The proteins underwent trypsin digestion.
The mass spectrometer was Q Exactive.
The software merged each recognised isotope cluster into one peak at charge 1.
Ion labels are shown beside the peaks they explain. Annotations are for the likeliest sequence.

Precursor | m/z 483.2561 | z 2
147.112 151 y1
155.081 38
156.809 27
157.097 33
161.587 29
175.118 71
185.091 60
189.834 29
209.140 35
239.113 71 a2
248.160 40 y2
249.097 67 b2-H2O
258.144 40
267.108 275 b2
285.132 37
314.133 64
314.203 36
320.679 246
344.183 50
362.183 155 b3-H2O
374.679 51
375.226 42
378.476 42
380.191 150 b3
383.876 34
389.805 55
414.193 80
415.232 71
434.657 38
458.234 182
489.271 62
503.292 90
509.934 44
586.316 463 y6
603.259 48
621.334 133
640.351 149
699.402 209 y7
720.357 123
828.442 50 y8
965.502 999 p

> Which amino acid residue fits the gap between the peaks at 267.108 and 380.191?
Spacing 113.083 -> leucine or isoleucine (L/I), residue mass 113.084.

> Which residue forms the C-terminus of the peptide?
It is lysine (K).

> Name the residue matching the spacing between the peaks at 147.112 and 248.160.
It works out to 101.048, which fits threonine (T) (residue mass 101.048).

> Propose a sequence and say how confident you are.
HELPPGSTK (prob. 99%)

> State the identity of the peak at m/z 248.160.
The ion y2 accounts for m/z 248.160: the last 2 residues (TK), charge 1+.

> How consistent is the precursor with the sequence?
From the calculated m/z, 483.2562, an error of -0.2 ppm follows.

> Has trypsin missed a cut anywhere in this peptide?
No, none.